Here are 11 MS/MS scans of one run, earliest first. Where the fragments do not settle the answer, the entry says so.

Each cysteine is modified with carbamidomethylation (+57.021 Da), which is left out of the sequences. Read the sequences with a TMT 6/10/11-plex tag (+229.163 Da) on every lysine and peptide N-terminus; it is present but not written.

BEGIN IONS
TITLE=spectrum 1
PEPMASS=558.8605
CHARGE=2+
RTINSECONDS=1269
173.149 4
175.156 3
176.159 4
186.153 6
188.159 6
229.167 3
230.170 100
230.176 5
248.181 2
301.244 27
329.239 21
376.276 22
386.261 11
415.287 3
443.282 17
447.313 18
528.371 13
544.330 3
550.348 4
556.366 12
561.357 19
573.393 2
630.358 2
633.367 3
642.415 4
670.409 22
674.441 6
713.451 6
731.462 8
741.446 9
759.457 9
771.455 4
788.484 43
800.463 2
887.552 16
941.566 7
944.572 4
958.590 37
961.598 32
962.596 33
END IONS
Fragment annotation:
- 376.276: y1 +K
- 447.313: y2 +A
- 561.357: y3 +N
- 674.441: y4 +L
- 731.462: y5 +G
- 788.484: y6 +G
- 329.239: b1 +V
- 386.261: b2 +G
- 443.282: b3 +G
- 556.366: b4 +L
- 670.409: b5 +N
- 741.446: b6 +A
- 544.330: y3-NH3
- 771.455: y6-NH3
- 301.244: a1
- 415.287: a3
- 528.371: a4
- 642.415: a5
- 713.451: a6
- 550.348: precursor-NH3^2
- 230.170: intact tag
Peptide: VGGLNAK
Confidence in the match: 0.99
Close rivals: n/a
Precursor mass error: -0.3 ppm
Intensity explained: 67%
Measured neutral mass: 1115.706 Da
Order not shown by the fragments: none

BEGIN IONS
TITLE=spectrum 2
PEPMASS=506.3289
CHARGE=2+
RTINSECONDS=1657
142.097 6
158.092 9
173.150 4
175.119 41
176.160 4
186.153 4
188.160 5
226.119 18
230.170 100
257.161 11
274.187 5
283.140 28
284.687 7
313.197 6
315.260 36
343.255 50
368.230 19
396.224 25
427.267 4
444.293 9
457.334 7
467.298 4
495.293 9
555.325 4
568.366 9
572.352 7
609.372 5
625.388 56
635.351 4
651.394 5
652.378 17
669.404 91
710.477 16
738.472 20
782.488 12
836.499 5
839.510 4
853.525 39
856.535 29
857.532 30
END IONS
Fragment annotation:
- 175.119: y1 +R
- 274.187: y2 +V
- 444.293: y4 +GI
- 572.352: y5 +Q
- 669.404: y6 +P
- 343.255: b1 +L
- 568.366: b3 +PQ
- 625.388: b4 +G
- 738.472: b5 +I
- 158.092: y1-NH3
- 257.161: y2-NH3
- 427.267: y4-NH3
- 555.325: y5-NH3
- 652.378: y6-NH3
- 315.260: a1
- 710.477: a5
- 226.119: internal PQ
- 283.140: internal PQG
- 396.224: internal PQGI
- 495.293: internal PQGIV
- 230.170: intact tag
Peptide: LPQGIVR
Confidence in the match: 0.99
Close rivals: n/a
Precursor mass error: -0.7 ppm
Intensity explained: 74%
Measured neutral mass: 1010.643 Da
Order not shown by the fragments: none

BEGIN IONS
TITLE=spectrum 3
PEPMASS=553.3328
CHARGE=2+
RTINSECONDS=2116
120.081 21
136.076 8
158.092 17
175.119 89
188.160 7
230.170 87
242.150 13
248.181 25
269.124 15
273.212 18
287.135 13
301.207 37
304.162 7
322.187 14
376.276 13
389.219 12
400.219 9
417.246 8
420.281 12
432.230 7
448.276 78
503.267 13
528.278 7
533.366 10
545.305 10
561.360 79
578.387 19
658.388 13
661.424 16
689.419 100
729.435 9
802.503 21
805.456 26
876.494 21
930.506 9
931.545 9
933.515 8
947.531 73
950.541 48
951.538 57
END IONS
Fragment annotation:
- 175.119: y1 +R
- 304.162: y2 +E
- 417.246: y3 +L
- 545.305: y4 +Q
- 658.388: y5 +L
- 805.456: y6 +F
- 301.207: b1 +A
- 448.276: b2 +F
- 561.360: b3 +L
- 689.419: b4 +Q
- 802.503: b5 +L
- 931.545: b6 +E
- 158.092: y1-NH3
- 287.135: y2-NH3
- 400.219: y3-NH3
- 528.278: y4-NH3
- 273.212: a1
- 420.281: a2
- 533.366: a3
- 661.424: a4
- 242.150: internal LQ
- 389.219: internal FLQ
- 120.081: imm(F)
- 230.170: intact tag
Peptide: AFLQLER
Confidence in the match: 0.99
Close rivals: n/a
Precursor mass error: +1.5 ppm
Intensity explained: 67%
Measured neutral mass: 1104.651 Da
Order not shown by the fragments: none

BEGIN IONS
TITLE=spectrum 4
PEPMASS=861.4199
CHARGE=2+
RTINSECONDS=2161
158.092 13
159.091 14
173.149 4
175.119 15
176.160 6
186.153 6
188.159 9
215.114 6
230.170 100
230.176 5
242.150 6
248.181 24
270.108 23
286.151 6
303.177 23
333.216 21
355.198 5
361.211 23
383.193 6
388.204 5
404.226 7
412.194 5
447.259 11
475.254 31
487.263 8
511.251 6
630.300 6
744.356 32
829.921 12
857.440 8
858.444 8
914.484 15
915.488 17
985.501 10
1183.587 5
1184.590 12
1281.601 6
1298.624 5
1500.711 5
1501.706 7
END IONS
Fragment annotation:
- 175.119: y1 +R
- 303.177: y3 +AG
- 404.226: y4 +T
- 361.211: b1 +M
- 475.254: b2 +N
- 744.356: b5 +PGD
- 857.440: b6 +L
- 985.501: b7 +Q
- 158.092: y1-NH3
- 215.114: y2-NH3
- 286.151: y3-NH3
- 487.263: y5-CH4SO
- 914.484: y8-CH4SO
- 1183.587: y11-CH4SO
- 333.216: a1
- 447.259: a2
- 242.150: internal LQ
- 270.108: internal PGD
- 383.193: internal PGDL
- 511.251: internal PGDLQ
- 159.091: imm(W)
- 230.170: intact tag
- 858.444: b6 M+1
Peptide: MNPGDLQWM[+15.9949]TAGR
Confidence in the match: 0.99
Close rivals: n/a
Precursor mass error: +1.4 ppm
Intensity explained: 74%
Measured neutral mass: 1720.825 Da
Order not shown by the fragments: P3-D5, W8-M9, A11-G12

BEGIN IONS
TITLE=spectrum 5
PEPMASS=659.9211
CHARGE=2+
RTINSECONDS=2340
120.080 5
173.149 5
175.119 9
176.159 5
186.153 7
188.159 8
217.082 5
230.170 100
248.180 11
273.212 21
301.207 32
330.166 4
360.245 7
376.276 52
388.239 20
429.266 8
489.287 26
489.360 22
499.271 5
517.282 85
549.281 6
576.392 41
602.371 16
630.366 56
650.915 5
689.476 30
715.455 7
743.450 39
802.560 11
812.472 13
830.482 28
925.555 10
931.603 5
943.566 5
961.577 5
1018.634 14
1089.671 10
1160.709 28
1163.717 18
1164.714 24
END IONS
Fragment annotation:
- 376.276: y1 +K
- 489.360: y2 +L
- 576.392: y3 +S
- 689.476: y4 +L
- 802.560: y5 +I
- 931.603: y6 +E
- 1018.634: y7 +S
- 301.207: b1 +A
- 388.239: b2 +S
- 517.282: b3 +E
- 630.366: b4 +I
- 743.450: b5 +L
- 830.482: b6 +S
- 943.566: b7 +L
- 499.271: b3-H2O
- 812.472: b6-H2O
- 925.555: b7-H2O
- 273.212: a1
- 360.245: a2
- 489.287: a3
- 602.371: a4
- 715.455: a5
- 650.915: precursor-H2O^2
- 217.082: internal SE
- 330.166: internal SEI
- 230.170: intact tag
Peptide: ASEILSLK
Confidence in the match: 0.99
Close rivals: n/a
Precursor mass error: +0.2 ppm
Intensity explained: 82%
Measured neutral mass: 1317.828 Da
Order not shown by the fragments: none

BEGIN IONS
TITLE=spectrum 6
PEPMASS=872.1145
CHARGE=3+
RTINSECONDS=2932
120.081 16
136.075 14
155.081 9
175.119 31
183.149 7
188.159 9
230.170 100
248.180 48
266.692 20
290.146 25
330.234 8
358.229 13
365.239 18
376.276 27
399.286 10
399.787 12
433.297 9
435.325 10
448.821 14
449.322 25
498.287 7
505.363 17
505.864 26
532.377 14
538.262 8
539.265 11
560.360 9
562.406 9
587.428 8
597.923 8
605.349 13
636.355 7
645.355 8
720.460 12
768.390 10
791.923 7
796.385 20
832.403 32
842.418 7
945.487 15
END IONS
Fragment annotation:
- 175.119: y1 +R
- 532.377: y2 +K
- 266.692: y2^2
- 636.355: b4
- 796.385: b5 +C
- 768.390: a5
- 120.081: imm(F)
- 230.170: intact tag
Peptide: GFTTCIITNNWLDDSDKR
Confidence in the match: 0.60
Close rivals: anything else [0.40]
Measured neutral mass: 2613.322 Da

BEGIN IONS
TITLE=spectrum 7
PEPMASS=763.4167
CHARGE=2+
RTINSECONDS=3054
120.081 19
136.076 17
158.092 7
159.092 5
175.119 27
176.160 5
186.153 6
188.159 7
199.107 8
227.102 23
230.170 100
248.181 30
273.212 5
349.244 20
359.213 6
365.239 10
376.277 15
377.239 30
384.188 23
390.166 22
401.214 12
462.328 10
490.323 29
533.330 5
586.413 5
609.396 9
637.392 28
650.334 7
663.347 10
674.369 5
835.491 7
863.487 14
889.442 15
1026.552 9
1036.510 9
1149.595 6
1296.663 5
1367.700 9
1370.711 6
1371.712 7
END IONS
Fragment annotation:
- 175.119: y1 +R
- 401.214: y3 +PE
- 663.347: y5 +YV
- 889.442: y7 +PE
- 1036.510: y8 +F
- 1149.595: y9 +L
- 377.239: b1 +F
- 490.323: b2 +L
- 637.392: b3 +F
- 863.487: b5 +PE
- 1026.552: b6 +Y
- 158.092: y1-NH3
- 384.188: y3-NH3
- 349.244: a1
- 462.328: a2
- 609.396: a3
- 835.491: a5
- 199.107: internal PE-CO
- 227.102: internal PE
- 390.166: internal PEY
- 120.081: imm(F)
- 136.076: imm(Y)
- 230.170: intact tag
Peptide: FLFPEYVPER
Confidence in the match: 0.99
Close rivals: n/a
Precursor mass error: +0.6 ppm
Intensity explained: 77%
Measured neutral mass: 1524.819 Da
Order not shown by the fragments: P4-E5, P8-E9

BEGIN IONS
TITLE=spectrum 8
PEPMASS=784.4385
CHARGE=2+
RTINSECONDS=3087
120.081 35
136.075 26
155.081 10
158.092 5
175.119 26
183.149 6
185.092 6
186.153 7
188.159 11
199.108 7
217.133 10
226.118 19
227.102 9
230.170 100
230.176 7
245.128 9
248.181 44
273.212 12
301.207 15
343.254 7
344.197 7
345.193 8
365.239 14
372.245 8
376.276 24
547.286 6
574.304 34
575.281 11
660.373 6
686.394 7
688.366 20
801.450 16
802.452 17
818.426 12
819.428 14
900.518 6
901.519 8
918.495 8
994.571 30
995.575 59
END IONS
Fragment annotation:
- 175.119: y1 +R
- 994.571: y8
- 301.207: b1 +A
- 372.245: b2 +A
- 574.304: b4 +SD
- 818.426: b6 +PF
- 158.092: y1-NH3
- 273.212: a1
- 344.197: internal PFV
- 120.081: imm(F)
- 136.075: imm(Y)
- 230.170: intact tag
Peptide: AASDPFVYSLLR
Confidence in the match: 0.90
Close rivals: n/a
Precursor mass error: +1.0 ppm
Intensity explained: 45%
Measured neutral mass: 1566.862 Da
Order not shown by the fragments: S3-D4, P5-F6, V7-L11

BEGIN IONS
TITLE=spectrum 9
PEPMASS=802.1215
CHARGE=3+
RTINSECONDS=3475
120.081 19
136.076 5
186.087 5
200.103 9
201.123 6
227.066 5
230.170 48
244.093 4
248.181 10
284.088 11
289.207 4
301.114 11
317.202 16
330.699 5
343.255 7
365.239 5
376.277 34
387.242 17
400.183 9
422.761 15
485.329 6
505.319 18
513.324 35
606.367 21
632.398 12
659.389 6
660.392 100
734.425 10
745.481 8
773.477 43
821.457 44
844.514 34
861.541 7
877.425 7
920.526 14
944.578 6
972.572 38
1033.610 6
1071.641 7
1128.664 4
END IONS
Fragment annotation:
- 376.277: y1 +K
- 505.319: y2 +E
- 606.367: y3 +T
- 734.425: y4 +Q
- 821.457: y5 +S
- 920.526: y6 +V
- 1033.610: y7 +L
- 317.202: b1 +S
- 513.324: b3 +PV
- 660.392: b4 +F
- 773.477: b5 +I
- 844.514: b6 +A
- 972.572: b7 +Q
- 1071.641: b8 +V
- 1128.664: b9 +G
- 289.207: a1
- 485.329: a3
- 632.398: a4
- 745.481: a5
- 944.578: a7
- 186.087: internal GQ
- 200.103: internal AQ
- 244.093: internal QD
- 301.114: internal GQD
- 400.183: internal VGQD
- 120.081: imm(F)
- 230.170: intact tag
Peptide: SPVFIAQVGQDLVSQTEK
Confidence in the match: 0.99
Close rivals: n/a
Precursor mass error: +0.5 ppm
Intensity explained: 84%
Measured neutral mass: 2403.343 Da
Order not shown by the fragments: P2-V3, Q10-D11

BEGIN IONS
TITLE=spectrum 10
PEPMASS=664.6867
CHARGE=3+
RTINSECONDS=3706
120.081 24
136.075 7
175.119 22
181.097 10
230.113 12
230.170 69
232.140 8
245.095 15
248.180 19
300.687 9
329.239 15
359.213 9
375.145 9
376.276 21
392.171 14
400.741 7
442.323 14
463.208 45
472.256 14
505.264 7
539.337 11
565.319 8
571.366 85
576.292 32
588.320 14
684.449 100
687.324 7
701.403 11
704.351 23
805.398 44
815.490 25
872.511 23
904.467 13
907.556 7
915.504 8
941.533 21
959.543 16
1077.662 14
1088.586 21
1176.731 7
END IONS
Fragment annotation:
- 175.119: y1 +R
- 232.140: y2 +G
- 392.171: y3 +C
- 463.208: y4 +A
- 576.292: y5 +I
- 704.351: y6 +Q
- 805.398: y7 +T
- 904.467: y8 +V
- 329.239: b1 +V
- 442.323: b2 +L
- 571.366: b3 +E
- 684.449: b4 +L
- 815.490: b5 +M
- 872.511: b6 +G
- 959.543: b7 +S
- 1088.586: b8 +E
- 375.145: y3-NH3
- 687.324: y6-NH3
- 941.533: b7-H2O
- 230.113: internal TQ
- 230.170: intact tag
Peptide: VLELMGSEVTQIACGR
Confidence in the match: 0.99
Close rivals: n/a
Precursor mass error: -0.0 ppm
Intensity explained: 73%
Measured neutral mass: 1991.038 Da
Order not shown by the fragments: none

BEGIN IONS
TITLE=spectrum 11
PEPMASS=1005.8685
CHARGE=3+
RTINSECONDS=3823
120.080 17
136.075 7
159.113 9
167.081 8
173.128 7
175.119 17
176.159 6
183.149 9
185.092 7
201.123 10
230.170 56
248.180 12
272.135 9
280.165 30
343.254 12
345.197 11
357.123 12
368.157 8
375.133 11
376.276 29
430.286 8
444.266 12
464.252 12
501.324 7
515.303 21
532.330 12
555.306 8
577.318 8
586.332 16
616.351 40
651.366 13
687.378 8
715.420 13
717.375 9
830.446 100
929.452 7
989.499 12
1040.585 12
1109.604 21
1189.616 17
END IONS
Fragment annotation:
- 175.119: y1 +R
- 586.332: y5
- 687.378: y6 +T
- 989.499: y9 +SSQ
- 1189.616: y11 +SL
- 343.254: b1 +L
- 430.286: b2 +S
- 501.324: b3 +A
- 616.351: b4 +D
- 715.420: b5 +V
- 830.446: b6 +D
- 1040.585: b8 +PL
- 272.135: y2-NH3
- 1109.604: b9-H2O
- 167.081: internal PS-H2O
- 173.128: internal LS-CO
- 185.092: internal PS
- 201.123: internal LS
- 375.133: internal QMD
- 230.170: intact tag
Peptide: LSADVDPLSVQMDLLSLSSQTPSLNR
Confidence in the match: 0.90
Close rivals: n/a
Precursor mass error: +1.3 ppm
Intensity explained: 61%
Measured neutral mass: 3014.584 Da
Order not shown by the fragments: P7-L8, S9-L15, S16-L17, S18-Q20, P22-N25

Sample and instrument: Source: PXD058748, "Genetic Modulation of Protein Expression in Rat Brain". The sample originates from Rattus norvegicus. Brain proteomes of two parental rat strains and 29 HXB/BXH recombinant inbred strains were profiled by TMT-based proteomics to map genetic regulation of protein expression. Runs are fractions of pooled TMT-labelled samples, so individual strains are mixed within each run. Sample details: material: whole brain. The digesting enzyme was trypsin. Which instrument and fragmentation? Orbitrap Fusion and HCD.